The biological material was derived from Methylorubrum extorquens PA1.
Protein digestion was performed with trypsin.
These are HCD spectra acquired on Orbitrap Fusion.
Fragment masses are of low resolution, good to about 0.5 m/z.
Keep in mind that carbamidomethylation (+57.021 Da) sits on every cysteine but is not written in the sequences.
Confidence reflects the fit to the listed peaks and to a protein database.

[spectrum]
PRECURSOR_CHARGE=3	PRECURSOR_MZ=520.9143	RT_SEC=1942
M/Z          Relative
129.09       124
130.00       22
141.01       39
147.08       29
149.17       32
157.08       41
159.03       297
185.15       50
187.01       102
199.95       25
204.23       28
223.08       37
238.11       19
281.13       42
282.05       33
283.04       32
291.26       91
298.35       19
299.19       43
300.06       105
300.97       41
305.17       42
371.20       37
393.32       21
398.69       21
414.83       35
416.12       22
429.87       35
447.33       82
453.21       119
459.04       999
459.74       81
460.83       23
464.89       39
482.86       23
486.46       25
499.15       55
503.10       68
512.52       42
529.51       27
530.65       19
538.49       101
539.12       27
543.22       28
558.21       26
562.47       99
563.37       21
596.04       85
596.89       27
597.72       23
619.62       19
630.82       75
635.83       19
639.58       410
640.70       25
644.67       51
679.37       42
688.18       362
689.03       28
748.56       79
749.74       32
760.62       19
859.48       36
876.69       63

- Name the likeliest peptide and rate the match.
  DAPSDAKQWDGVSGK, probability 99%

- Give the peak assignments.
  y1-H2O = 129.09; y1 = 147.08; imm W = 159.03; y2 = 204.23; y3 = 291.26; b4 = 371.20; y5 = 447.33; y13-H2O+++ = 453.21; y13+++ = 459.04; y9++ = 503.10; y10++ = 538.49; y6 = 562.47; y6 isotope = 563.37; y11++ = 596.04; y12++ = 639.58; y13++ = 688.18; y7 = 748.56; y7 isotope = 749.74; y8 = 876.69